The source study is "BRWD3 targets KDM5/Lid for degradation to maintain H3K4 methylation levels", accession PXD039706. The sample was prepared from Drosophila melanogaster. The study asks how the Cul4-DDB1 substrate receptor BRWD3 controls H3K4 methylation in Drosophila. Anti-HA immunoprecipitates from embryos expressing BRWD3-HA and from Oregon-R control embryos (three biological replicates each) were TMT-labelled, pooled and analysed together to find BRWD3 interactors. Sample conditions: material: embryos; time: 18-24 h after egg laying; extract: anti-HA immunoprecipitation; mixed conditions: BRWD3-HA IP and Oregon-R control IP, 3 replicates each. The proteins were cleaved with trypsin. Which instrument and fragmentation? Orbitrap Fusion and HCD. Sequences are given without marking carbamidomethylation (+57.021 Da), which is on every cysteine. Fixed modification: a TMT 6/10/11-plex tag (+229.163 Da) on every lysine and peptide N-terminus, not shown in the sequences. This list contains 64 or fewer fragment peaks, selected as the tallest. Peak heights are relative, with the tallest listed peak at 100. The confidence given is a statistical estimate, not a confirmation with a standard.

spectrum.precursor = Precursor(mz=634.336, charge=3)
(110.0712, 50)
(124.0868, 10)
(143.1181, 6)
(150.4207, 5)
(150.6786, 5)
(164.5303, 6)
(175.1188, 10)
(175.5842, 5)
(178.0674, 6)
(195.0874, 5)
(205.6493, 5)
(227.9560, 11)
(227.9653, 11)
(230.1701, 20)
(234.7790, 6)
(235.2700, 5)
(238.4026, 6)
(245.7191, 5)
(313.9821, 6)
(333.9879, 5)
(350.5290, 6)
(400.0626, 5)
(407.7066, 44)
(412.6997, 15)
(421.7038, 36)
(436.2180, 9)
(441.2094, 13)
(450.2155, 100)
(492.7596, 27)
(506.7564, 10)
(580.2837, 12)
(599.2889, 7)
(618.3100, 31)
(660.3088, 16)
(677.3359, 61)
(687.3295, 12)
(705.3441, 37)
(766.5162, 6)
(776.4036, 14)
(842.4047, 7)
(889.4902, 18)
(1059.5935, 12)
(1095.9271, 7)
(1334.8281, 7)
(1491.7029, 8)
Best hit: LCDSHGILVPGGFGSR [0.99]
Modified residues: only the fixed ones
Formula: C80[13C]4H134N23[15N]O24S
Matched intensity: 68%
Species: Drosophila melanogaster
Measured neutral mass: 1899.986 Da
What each peak is:
* 450.22 = b6++
* 677.34 = y7
* 110.07 = H immonium
* 705.34 = b4
* 421.70 = b5++
* 618.31 = b3
* 230.17 = intact tag
* 889.49 = y9
* 660.31 = y7-NH3
* 412.70 = b5-H2O++
* 776.40 = y8
* 441.21 = b6-H2O++
* 1059.59 = y11
* 687.33 = b4-H2O
* 580.28 = y6
* 506.76 = b7++
* 175.12 = y1
* 842.40 = b5
* 195.09 = int. HG